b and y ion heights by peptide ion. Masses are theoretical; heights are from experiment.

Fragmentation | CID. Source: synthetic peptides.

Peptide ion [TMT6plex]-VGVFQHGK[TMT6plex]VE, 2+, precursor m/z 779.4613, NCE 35
{329.239, 9.0} b1
{386.260, 11.0} b2
{399.737, 2.0} y5++
{485.328, 21.0} b3
{537.301, 3.0} y7++
{604.387, 11.0} y3
{615.346, 9.0} y9++
{632.397, 17.0} b4
{656.401, 71.0} b8++
{661.408, 30.0} y4
{705.935, 100.0} b9++
{760.456, 23.0} b5
{798.467, 23.0} y5
{897.514, 15.0} b6
{926.526, 11.0} y6
{954.536, 4.0} b7
{1073.594, 24.0} y7
{1172.662, 4.0} y8
{1229.684, 20.0} y9

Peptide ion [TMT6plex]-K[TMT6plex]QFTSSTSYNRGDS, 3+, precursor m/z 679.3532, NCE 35
{294.218, 23.1} b1++
{358.247, 38.5} b2++
{431.781, 53.8} b3++
{482.305, 53.8} b4++
{525.821, 30.8} b5++
{548.242, 15.4} y5
{569.337, 61.5} b6++
{587.428, 100.0} b1
{619.861, 30.8} b7++
{661.286, 53.8} y12++
{663.377, 92.3} b8++
{711.306, 15.4} y6
{744.909, 30.8} b9++
{798.338, 30.8} y7
{801.930, 53.8} b10++
{862.555, 15.4} b3
{899.385, 38.5} y8
{908.491, 15.4} b12++
{986.417, 30.8} y9
{1073.449, 38.5} y10
{1174.497, 30.8} y11
{1321.566, 7.7} y12

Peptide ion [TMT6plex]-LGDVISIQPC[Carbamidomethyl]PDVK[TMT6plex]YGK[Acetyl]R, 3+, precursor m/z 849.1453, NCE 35
{343.254, 6.0} b1
{345.224, 2.0} y2
{400.276, 3.0} b2
{402.246, 3.0} y3
{461.787, 3.0} y5++
{511.321, 51.0} y6++
{515.303, 65.0} b3
{565.309, 7.0} y4
{568.835, 2.0} y7++
{614.371, 29.0} b4
{617.361, 19.0} y8++
{697.377, 6.0} y9++
{727.455, 27.0} b5
{745.903, 100.0} y10++
{809.932, 5.0} y11++
{814.487, 28.0} b6
{866.474, 8.0} y12++
{909.990, 25.0} y13++
{922.567, 5.0} y5
{927.571, 18.0} b7
{966.532, 14.0} y14++
{991.063, 11.0} b14++
{1016.067, 74.0} y15++
{1021.636, 14.0} y6
{1055.630, 42.0} b8
{1072.595, 3.0} b15++
{1073.580, 5.0} y16++
{1101.106, 1.0} b16++
{1102.091, 12.0} y17++
{1136.662, 1.0} y7
{1186.158, 9.0} b17++
{1233.715, 22.0} y8
{1312.713, 6.0} b10
{1393.746, 4.0} y9
{1490.799, 31.0} y10
{1524.793, 12.0} b12

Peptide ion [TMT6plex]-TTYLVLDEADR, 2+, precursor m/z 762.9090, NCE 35
{303.130, 3.0} y5++
{331.218, 9.0} b1
{361.183, 15.0} y3
{432.266, 12.0} b2
{490.226, 100.0} y4
{595.329, 16.0} b3
{597.804, 1.0} y10++
{605.253, 9.0} y5
{708.413, 31.0} b4
{718.337, 17.0} y6
{807.481, 38.0} b5
{817.405, 16.0} y7
{920.565, 19.0} b6
{930.489, 15.0} y8
{1035.592, 94.0} b7
{1093.552, 14.0} y9
{1164.635, 16.0} b8
{1194.600, 15.0} y10
{1235.672, 5.0} b9
{1350.699, 43.0} b10

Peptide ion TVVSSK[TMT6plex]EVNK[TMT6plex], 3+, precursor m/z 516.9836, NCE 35
{201.123, 8.0} b2
{295.197, 2.0} y3++
{300.192, 7.0} b3
{359.718, 2.0} y4++
{376.276, 15.0} y1
{387.224, 3.0} b4
{416.260, 14.0} b6++
{474.256, 5.0} b5
{480.782, 25.0} b7++
{490.319, 100.0} y2
{530.316, 48.0} b8++
{538.347, 9.0} y5++
{581.863, 14.0} y6++
{587.337, 7.0} b9++
{589.387, 17.0} y3
{625.379, 44.0} y7++
{674.914, 38.0} y8++
{718.430, 17.0} y4
{831.514, 1.0} b6

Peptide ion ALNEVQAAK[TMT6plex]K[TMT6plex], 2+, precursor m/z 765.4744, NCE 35
{299.171, 2.0} b3
{376.276, 26.0} y1
{428.214, 9.0} b4
{502.337, 8.0} y5++
{527.282, 7.0} b5
{551.871, 32.0} y6++
{577.840, 4.0} b9++
{616.392, 14.0} y7++
{655.341, 2.0} b6
{673.414, 40.0} y8++
{726.378, 12.0} b7
{729.956, 23.0} y9++
{733.534, 100.0} y2
{797.415, 2.0} b8
{804.571, 29.0} y3
{875.608, 28.0} y4
{1003.666, 31.0} y5
{1102.735, 6.0} y6
{1154.673, 18.0} b9
{1231.777, 2.0} y7

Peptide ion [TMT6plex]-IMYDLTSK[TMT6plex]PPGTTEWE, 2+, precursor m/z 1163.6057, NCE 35
{343.254, 2.0} b1
{474.295, 3.0} b2
{637.358, 3.0} b3
{705.907, 6.0} b8++
{752.385, 32.0} b4
{754.433, 4.0} b9++
{787.917, 2.0} y12++
{802.960, 2.0} b10++
{819.352, 7.0} y7
{831.470, 2.0} b11++
{845.430, 2.0} y13++
{865.469, 7.0} b5
{881.994, 5.0} b12++
{916.405, 100.0} y8
{932.518, 7.0} b13++
{966.517, 8.0} b6
{997.039, 33.0} b14++
{1053.549, 8.0} b7
{1090.079, 19.0} b15++
{1273.663, 6.0} y9
{1360.695, 6.0} y10
{1410.807, 52.0} b8
{1461.742, 3.0} y11
{1507.859, 1.0} b9
{1574.826, 7.0} y12
{1689.853, 2.0} y13
{1983.957, 1.0} y15

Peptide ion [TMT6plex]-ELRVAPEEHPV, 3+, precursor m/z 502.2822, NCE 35
{215.139, 14.0} y2
{314.703, 1.0} b3++
{359.213, 3.0} b1
{448.282, 1.0} b6++
{481.241, 3.0} y4
{512.803, 11.0} b7++
{573.817, 4.0} y10++
{577.324, 19.0} b8++
{645.854, 100.0} b9++
{1153.641, 2.0} b8

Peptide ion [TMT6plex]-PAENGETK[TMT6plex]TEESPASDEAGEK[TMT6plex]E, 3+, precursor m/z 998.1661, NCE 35
{327.223, 1.5} b1
{398.260, 6.0} b2
{505.318, 14.9} y2
{527.303, 13.4} b3
{631.309, 4.5} y10++
{634.361, 3.0} y3
{641.346, 4.5} b4
{674.825, 1.5} y11++
{691.382, 14.9} y4
{693.885, 10.4} b9++
{698.367, 4.5} b5
{739.346, 6.0} y12++
{758.406, 44.8} b10++
{762.419, 19.4} y5
{803.868, 16.4} y13++
{822.928, 95.5} b11++
{827.410, 26.9} b6
{854.392, 4.5} y14++
{866.444, 100.0} b12++
{891.462, 56.7} y6
{928.457, 9.0} b7
{950.489, 22.4} b14++
{1006.489, 6.0} y7
{1033.021, 9.0} y15++
{1051.518, 64.2} b16++
{1083.544, 61.2} y16++
{1093.521, 19.4} y8
{1116.039, 13.4} b17++
{1148.066, 7.5} y17++
{1151.558, 10.4} b18++
{1164.558, 4.5} y9
{1176.576, 14.9} y18++
{1180.069, 4.5} b19++
{1233.598, 13.4} y19++
{1244.590, 28.4} b20++
{1261.611, 44.8} y10
{1285.715, 3.0} b8
{1298.119, 9.0} y20++
{1333.638, 3.0} y21++
{1348.643, 29.9} y11
{1386.763, 3.0} b9
{1477.686, 4.5} y12
{1515.806, 1.5} b10
{1644.848, 3.0} b11
{1707.776, 6.0} y14
{1731.880, 3.0} b12

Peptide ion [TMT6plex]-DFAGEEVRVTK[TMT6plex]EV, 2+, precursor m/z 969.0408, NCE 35
{345.197, 12.0} b1
{492.266, 3.0} b2
{530.340, 3.0} y7++
{563.303, 3.0} b3
{594.861, 2.0} y8++
{604.387, 2.0} y3
{616.827, 1.0} b9++
{620.324, 3.0} b4
{659.382, 2.0} y9++
{687.893, 2.0} y10++
{705.434, 7.0} y4
{723.412, 4.0} y11++
{749.367, 7.0} b5
{796.946, 100.0} y12++
{804.503, 5.0} y5
{845.980, 18.0} b11++
{878.409, 13.0} b6
{910.501, 38.0} b12++
{1059.672, 12.0} y7
{1133.579, 2.0} b8
{1188.715, 4.0} y8
{1317.758, 1.0} y9
{1374.779, 5.0} y10
{1445.816, 2.0} y11
{1592.885, 5.0} y12
{1690.953, 1.0} b11

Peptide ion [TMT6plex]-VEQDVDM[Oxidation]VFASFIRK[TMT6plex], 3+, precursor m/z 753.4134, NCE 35
{672.389, 100.0} y9++
{701.367, 100.0} b4
{779.437, 50.0} y11++
{915.462, 100.0} b6